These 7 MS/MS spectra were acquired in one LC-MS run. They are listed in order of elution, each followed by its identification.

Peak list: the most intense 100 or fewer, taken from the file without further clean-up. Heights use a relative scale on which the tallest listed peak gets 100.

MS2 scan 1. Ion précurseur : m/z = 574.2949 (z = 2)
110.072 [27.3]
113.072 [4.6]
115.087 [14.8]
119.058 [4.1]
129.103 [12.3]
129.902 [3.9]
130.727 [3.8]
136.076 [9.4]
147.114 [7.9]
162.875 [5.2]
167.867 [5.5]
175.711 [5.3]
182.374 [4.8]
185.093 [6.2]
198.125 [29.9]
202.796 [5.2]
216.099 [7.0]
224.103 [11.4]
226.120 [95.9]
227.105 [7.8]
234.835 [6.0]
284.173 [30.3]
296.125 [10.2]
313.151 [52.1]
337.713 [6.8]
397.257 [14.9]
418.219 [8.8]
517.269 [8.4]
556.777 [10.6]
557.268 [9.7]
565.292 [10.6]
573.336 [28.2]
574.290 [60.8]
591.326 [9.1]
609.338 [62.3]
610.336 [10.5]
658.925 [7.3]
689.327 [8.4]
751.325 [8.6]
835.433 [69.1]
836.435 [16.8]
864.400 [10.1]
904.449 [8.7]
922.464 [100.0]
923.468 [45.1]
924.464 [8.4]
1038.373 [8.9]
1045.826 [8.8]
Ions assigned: 147.11 (y1), 284.17 (y2), 397.26 (y3), 609.34 (y5), 835.43 (y7), 418.22 (y7^2+), 922.46 (y8), 226.12 (b2), 313.15 (b3), 751.33 (b7), 864.40 (b8), 129.10 (y1-H2O), 591.33 (y5-H2O), 904.45 (y8-H2O), 296.13 (b3-NH3), 198.13 (a2), 565.29 (precursor-H2O^2+), 574.29 (precursor^2+), 185.09 (internal SP), 216.10 (internal QS), 227.11 (internal PE), 689.33 (internal PEPDLH), 110.07 (imm. H), 610.34 (y5 isotope), 836.44 (y7 isotope), 923.47 (y8 isotope), 924.46 (y8 2nd isotope)
Peptide candidates:
1. PQSPEPDLHK: 99%
Precursor mass error: +7.2 ppm
Protein's organism: Homo sapiens
Order not fixed by the main ion series: P1-Q2, P4-E5, P6-D7

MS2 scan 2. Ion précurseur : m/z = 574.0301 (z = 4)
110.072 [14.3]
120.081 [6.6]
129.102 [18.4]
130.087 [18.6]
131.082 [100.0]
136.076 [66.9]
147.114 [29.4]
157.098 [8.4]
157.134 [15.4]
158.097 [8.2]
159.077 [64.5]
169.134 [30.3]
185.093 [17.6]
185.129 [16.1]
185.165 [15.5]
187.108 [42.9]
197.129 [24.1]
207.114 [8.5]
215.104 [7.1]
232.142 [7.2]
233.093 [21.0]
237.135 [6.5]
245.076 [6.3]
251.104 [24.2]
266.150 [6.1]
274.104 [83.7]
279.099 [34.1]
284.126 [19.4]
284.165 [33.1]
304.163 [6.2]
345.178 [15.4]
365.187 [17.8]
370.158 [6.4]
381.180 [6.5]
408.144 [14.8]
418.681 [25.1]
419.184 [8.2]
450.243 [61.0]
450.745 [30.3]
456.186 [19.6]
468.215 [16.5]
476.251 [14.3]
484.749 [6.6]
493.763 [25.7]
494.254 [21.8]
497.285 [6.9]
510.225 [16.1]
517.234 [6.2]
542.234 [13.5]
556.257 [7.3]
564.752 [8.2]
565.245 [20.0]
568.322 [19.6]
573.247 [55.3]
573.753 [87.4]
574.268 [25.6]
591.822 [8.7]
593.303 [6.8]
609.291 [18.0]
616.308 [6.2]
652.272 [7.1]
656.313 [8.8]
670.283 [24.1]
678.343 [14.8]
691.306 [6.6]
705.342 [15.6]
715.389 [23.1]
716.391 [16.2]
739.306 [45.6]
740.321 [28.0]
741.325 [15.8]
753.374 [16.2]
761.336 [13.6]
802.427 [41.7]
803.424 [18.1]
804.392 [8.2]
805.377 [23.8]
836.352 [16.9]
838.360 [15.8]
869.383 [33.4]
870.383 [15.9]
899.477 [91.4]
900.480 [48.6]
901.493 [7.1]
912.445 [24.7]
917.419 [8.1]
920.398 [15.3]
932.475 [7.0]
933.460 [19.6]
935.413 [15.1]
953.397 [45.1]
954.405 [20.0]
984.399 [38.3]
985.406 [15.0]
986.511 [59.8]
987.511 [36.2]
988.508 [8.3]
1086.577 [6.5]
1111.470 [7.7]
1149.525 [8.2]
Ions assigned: 147.11 (y1), 497.29 (y4), 568.32 (y5), 715.39 (y6), 802.43 (y7), 899.48 (y8), 450.24 (y8^2+), 986.51 (y9), 493.76 (y9^2+), 591.82 (y11^2+), 159.08 (b2), 274.10 (b3), 517.23 (b6), 1111.47 (b12), 129.10 (y1-H2O), 130.09 (y1-NH3), 484.75 (y9-H2O^2+), 131.08 (a2), 284.13 (internal PGE), 381.18 (internal PGEP), 616.31 (internal PSFANV), 110.07 (imm. H), 120.08 (imm. F), 450.75 (y8^2+ isotope), 716.39 (y6 isotope), 803.42 (y7 isotope), 900.48 (y8 isotope), 987.51 (y9 isotope), 988.51 (y9 2nd isotope)
Peptide candidates:
1. SADVSGSHSPGEPVSPSFANVHK: 99%
Precursor mass error: +6.2 ppm
Protein's organism: Homo sapiens
Order not fixed by the main ion series: S1-A2, V4-G6, S7-E12, P13-V14, N20-H22

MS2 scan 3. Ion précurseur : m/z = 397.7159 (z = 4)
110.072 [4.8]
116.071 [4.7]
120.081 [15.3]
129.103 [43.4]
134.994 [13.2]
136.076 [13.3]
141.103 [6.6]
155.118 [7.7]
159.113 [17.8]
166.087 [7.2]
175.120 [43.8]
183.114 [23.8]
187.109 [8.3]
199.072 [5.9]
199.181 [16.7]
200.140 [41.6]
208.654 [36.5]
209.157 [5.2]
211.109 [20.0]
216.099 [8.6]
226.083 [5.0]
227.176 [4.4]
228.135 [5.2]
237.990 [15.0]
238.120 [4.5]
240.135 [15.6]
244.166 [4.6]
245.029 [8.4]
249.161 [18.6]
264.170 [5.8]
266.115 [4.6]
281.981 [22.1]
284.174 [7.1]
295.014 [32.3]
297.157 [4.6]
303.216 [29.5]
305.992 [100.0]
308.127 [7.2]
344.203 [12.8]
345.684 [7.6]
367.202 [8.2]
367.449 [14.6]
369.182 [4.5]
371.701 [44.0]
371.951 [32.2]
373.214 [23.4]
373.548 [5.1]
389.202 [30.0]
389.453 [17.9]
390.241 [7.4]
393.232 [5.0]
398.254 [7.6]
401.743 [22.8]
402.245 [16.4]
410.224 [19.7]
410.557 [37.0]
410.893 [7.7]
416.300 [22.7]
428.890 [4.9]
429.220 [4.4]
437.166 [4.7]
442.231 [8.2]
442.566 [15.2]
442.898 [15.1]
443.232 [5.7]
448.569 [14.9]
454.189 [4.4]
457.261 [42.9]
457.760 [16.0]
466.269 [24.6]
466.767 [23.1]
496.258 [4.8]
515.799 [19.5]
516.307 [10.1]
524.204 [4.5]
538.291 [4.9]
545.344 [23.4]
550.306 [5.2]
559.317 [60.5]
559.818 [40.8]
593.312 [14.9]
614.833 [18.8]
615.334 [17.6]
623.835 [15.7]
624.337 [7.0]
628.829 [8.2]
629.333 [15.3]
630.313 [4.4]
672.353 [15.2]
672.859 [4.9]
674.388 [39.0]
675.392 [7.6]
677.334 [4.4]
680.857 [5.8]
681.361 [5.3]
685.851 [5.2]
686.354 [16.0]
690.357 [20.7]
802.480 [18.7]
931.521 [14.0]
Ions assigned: 175.12 (y1), 303.22 (y2), 416.30 (y3), 208.65 (y3^2+), 545.34 (y4), 674.39 (y5), 802.48 (y6), 401.74 (y6^2+), 931.52 (y7), 466.27 (y7^2+), 515.80 (y8^2+), 344.20 (y8^3+), 559.32 (y9^2+), 373.21 (y9^3+), 623.84 (y10^2+), 680.86 (y11^2+), 228.14 (b2), 264.17 (y4-H2O^2+), 393.23 (y6-NH3^2+), 457.26 (y7-H2O^2+), 550.31 (y9-H2O^2+), 614.83 (y10-H2O^2+), 672.35 (y11-NH3^2+), 211.11 (b2-NH3), 454.19 (b4-NH3), 200.14 (a2), 209.16 (y3^2+ isotope), 373.55 (y9^3+ isotope), 402.25 (y6^2+ isotope), 457.76 (y7-H2O^2+ isotope), 466.77 (y7^2+ isotope), 559.82 (y9^2+ isotope), 615.33 (y10-H2O^2+ isotope), 624.34 (y10^2+ isotope), 672.86 (y11-NH3^2+ isotope), 675.39 (y5 isotope), 681.36 (y11^2+ isotope)
Peptide candidates:
1. NLNESVEKEELKR: 99%
Precursor mass error: +5.1 ppm
Protein's organism: Homo sapiens
Order not fixed by the main ion series: N1-L2

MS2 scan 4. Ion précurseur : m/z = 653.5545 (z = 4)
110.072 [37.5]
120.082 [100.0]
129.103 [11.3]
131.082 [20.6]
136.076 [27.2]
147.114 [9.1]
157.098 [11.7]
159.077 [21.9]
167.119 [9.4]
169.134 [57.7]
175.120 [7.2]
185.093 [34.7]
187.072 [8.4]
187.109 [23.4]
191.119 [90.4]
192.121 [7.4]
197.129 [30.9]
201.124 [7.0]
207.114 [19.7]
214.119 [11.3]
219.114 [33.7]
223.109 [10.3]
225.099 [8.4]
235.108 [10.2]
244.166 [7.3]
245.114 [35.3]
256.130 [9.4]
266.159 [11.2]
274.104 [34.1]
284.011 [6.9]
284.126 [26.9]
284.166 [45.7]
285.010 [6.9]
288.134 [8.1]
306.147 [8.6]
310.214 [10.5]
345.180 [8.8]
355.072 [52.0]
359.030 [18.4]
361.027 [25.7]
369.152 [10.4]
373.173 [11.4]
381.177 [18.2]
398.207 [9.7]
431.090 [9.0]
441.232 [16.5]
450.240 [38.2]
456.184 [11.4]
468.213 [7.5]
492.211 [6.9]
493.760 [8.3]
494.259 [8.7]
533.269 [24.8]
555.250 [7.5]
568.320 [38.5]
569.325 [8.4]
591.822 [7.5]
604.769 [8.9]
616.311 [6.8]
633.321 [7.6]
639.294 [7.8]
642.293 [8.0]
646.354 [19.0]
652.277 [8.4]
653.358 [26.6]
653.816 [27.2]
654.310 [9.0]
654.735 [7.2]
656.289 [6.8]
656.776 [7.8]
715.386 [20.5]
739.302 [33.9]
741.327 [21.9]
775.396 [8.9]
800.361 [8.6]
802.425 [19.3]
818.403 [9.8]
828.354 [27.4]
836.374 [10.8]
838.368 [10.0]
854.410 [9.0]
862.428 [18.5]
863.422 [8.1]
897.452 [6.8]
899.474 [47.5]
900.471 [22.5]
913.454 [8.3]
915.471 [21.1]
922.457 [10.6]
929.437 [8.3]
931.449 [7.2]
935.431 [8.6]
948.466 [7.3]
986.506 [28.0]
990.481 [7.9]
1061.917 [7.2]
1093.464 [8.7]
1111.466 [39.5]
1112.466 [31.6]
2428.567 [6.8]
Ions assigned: 147.11 (y1), 568.32 (y5), 715.39 (y6), 802.43 (y7), 899.47 (y8), 450.24 (y8^2+), 986.51 (y9), 493.76 (y9^2+), 591.82 (y11^2+), 129.10 (y1-H2O), 266.16 (y2-H2O), 441.23 (y8-H2O^2+), 274.10 (internal SAD), 284.13 (internal PGE), 288.13 (internal AFS-H2O), 306.15 (internal AFS), 369.15 (internal SGSH), 373.17 (internal SADV), 381.18 (internal PGEP), 616.31 (internal PSFANV), 110.07 (imm. H), 120.08 (imm. F), 494.26 (y9^2+ isotope), 569.33 (y5 isotope), 900.47 (y8 isotope)
Peptide candidates:
1. [Carbamyl]-GAFSADVSGSHSPGEPVSPSFANVHK: 90%
Precursor mass error: -8.0 ppm
Protein's organism: Homo sapiens
Order not fixed by the main ion series: G1-E15, P16-V17, A22-H25
Likely co-fragmented peptide: LSEAASHSALQSELSAEAR (3+), giving 175.12 (y1), 201.12 (b2), 533.27 (y5), 646.35 (y6), 775.40 (y7), 862.43 (y8), 990.48 (y9)

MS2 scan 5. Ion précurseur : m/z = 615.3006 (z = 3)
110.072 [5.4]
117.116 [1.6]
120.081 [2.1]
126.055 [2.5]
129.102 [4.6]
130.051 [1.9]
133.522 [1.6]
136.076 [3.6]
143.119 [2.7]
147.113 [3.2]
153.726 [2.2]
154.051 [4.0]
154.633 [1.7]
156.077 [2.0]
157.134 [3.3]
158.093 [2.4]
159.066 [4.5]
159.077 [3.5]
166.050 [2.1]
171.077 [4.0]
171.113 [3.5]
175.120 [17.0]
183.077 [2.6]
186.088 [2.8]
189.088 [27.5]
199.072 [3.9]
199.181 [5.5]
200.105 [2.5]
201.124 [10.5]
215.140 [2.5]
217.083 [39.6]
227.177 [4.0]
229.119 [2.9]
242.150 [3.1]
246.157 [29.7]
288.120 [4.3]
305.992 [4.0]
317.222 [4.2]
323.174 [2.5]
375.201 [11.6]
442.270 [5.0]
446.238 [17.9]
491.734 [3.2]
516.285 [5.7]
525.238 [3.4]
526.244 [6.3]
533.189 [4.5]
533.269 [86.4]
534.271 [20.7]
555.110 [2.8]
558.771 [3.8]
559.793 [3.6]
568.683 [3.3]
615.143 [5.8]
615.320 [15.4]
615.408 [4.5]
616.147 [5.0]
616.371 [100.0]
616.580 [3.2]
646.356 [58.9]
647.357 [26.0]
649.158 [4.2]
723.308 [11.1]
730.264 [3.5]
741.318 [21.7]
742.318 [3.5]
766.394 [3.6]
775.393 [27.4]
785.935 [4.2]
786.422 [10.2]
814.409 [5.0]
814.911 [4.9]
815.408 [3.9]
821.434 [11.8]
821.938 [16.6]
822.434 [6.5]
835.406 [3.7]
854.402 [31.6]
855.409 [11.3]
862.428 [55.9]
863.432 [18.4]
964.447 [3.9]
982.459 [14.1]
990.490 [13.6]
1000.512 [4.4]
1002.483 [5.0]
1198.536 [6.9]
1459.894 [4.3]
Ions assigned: 175.12 (y1), 246.16 (y2), 375.20 (y3), 446.24 (y4), 533.27 (y5), 646.36 (y6), 775.39 (y7), 862.43 (y8), 990.49 (y9), 814.41 (y16^2+), 217.08 (b2), 288.12 (b3), 741.32 (b8), 854.40 (b9), 982.46 (b10), 491.73 (b10^2+), 1198.54 (b12), 158.09 (y1-NH3), 199.07 (b2-H2O), 723.31 (b8-H2O), 964.45 (b10-H2O), 526.24 (b11-H2O^2+), 189.09 (a2), 159.08 (internal AS), 201.12 (internal LS), 242.15 (internal LQ), 110.07 (imm. H), 534.27 (y5 isotope), 647.36 (y6 isotope), 742.32 (b8 isotope), 814.91 (y16^2+ isotope), 815.41 (y16^2+ 2nd isotope), 855.41 (b9 isotope), 863.43 (y8 isotope)
Peptide candidates:
1. SEAASHSALQSELSAEAR: 99%
Precursor mass error: +5.0 ppm
Protein's organism: Homo sapiens
Order not fixed by the main ion series: S1-E2, A4-A8

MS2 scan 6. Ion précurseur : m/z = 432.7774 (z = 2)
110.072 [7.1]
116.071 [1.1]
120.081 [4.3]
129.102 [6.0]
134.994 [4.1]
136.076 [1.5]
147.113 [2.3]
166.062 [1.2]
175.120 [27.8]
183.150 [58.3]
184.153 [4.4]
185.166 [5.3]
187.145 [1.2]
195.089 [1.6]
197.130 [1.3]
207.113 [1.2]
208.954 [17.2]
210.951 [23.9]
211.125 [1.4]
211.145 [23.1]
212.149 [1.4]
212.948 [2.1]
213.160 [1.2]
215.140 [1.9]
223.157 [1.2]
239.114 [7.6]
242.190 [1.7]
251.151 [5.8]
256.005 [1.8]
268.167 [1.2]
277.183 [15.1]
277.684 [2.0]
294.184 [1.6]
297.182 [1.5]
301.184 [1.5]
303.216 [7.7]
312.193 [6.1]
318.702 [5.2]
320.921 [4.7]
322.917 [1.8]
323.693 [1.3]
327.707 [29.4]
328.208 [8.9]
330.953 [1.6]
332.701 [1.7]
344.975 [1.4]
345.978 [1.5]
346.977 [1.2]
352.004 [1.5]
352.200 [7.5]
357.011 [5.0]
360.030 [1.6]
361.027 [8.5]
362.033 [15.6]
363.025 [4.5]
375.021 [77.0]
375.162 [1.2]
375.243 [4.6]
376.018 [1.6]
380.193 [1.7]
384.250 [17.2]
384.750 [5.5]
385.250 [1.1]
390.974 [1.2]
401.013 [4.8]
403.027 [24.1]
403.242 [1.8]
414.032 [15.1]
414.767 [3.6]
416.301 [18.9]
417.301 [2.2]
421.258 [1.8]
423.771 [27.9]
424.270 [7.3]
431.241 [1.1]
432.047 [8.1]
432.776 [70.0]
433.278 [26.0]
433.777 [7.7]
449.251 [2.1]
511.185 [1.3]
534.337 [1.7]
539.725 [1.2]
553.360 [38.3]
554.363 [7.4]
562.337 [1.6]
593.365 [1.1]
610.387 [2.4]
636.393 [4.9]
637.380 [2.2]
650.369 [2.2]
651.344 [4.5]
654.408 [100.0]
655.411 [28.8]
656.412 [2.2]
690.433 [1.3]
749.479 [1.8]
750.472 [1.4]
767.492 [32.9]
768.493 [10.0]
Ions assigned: 175.12 (y1), 303.22 (y2), 416.30 (y3), 553.36 (y4), 277.18 (y4^2+), 654.41 (y5), 327.71 (y5^2+), 767.49 (y6), 384.25 (y6^2+), 211.15 (b2), 312.19 (b3), 449.25 (b4), 562.34 (b5), 690.43 (b6), 636.39 (y5-H2O), 637.38 (y5-NH3), 318.70 (y5-H2O^2+), 749.48 (y6-H2O), 750.47 (y6-NH3), 375.24 (y6-H2O^2+), 294.18 (b3-H2O), 183.15 (a2), 421.26 (a4), 423.77 (precursor-H2O^2+), 432.78 (precursor^2+), 187.15 (internal LT-CO), 197.13 (internal LT-H2O), 215.14 (internal LT), 223.16 (internal HL-CO), 239.11 (internal TH), 251.15 (internal HL), 352.20 (internal LTH), 110.07 (imm. H), 184.15 (a2 isotope), 212.15 (b2 isotope), 277.68 (y4^2+ isotope), 328.21 (y5^2+ isotope), 384.75 (y6^2+ isotope), 385.25 (y6^2+ 2nd isotope), 417.30 (y3 isotope), 424.27 (precursor-H2O^2+ isotope), 433.28 (precursor^2+ isotope), 433.78 (precursor^2+ 2nd isotope), 554.36 (y4 isotope), 655.41 (y5 isotope), 656.41 (y5 2nd isotope), 768.49 (y6 isotope)
Peptide candidates:
1. PLTHLKR: 99%
Precursor mass error: +7.1 ppm
Protein's organism: Homo sapiens
Order not fixed by the main ion series: none

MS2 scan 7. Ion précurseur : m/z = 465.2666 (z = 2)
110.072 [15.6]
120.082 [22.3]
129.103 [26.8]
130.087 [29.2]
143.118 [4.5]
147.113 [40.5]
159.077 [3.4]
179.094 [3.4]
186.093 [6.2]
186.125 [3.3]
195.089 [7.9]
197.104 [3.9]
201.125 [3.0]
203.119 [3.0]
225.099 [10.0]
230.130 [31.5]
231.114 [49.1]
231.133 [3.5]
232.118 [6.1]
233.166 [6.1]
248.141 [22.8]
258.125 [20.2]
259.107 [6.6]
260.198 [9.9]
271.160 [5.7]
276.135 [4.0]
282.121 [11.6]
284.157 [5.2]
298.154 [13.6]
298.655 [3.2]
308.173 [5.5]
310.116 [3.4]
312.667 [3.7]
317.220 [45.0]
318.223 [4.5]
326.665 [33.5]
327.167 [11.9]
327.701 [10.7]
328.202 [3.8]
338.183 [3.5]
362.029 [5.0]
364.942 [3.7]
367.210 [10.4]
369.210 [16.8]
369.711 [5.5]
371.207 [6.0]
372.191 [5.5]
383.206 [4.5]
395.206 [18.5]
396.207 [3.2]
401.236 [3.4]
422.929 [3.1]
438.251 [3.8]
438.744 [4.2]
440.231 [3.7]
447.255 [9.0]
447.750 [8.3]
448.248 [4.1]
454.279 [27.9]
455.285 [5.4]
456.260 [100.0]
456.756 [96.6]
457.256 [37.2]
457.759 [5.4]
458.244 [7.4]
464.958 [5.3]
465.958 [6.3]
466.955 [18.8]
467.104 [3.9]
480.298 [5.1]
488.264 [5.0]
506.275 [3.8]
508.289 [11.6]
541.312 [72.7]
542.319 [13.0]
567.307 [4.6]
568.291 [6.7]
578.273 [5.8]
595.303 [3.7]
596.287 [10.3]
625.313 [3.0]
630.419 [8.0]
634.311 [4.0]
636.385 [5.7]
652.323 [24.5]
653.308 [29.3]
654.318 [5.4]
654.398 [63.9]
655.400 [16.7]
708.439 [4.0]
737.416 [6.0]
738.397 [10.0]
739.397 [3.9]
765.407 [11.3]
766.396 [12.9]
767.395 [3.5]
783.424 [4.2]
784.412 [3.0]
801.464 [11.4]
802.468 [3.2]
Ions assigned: 147.11 (y1), 260.20 (y2), 317.22 (y3), 454.28 (y4), 541.31 (y5), 271.16 (y5^2+), 654.40 (y6), 327.70 (y6^2+), 801.46 (y7), 401.24 (y7^2+), 276.14 (b2), 783.42 (b7), 129.10 (y1-H2O), 130.09 (y1-NH3), 636.39 (y6-H2O), 258.13 (b2-H2O), 259.11 (b2-NH3), 371.21 (b3-H2O), 372.19 (b3-NH3), 458.24 (b4-H2O), 595.30 (b5-H2O), 596.29 (b5-NH3), 298.15 (b5-H2O^2+), 652.32 (b6-H2O), 653.31 (b6-NH3), 326.67 (b6-H2O^2+), 765.41 (b7-H2O), 766.40 (b7-NH3), 383.21 (b7-H2O^2+), 248.14 (a2), 456.26 (precursor-H2O^2+), 456.76 (precursor-NH3^2+), 195.09 (internal HG), 197.10 (internal SH-CO), 201.13 (internal LS), 225.10 (internal SH), 282.12 (internal SHG), 308.17 (internal HGI), 338.18 (internal LSH), 395.21 (internal LSHG), 110.07 (imm. H), 120.08 (imm. F), 298.66 (b5-H2O^2+ isotope), 318.22 (y3 isotope), 327.17 (b6-H2O^2+ isotope), 328.20 (y6^2+ isotope), 396.21 (internal LSHG isotope), 455.29 (y4 isotope), 457.26 (precursor-NH3^2+ isotope), 457.76 (precursor-NH3^2+ 2nd isotope), 542.32 (y5 isotope), 654.32 (b6-NH3 isotope), 655.40 (y6 isotope), 767.40 (b7-NH3 isotope), 802.47 (y7 isotope)
Peptide candidates:
1. QFLSHGIK: 99%
Precursor mass error: +6.0 ppm
Protein's organism: Homo sapiens
Order not fixed by the main ion series: none

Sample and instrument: Material from Homo sapiens was analysed. How were the ions fragmented? By HCD.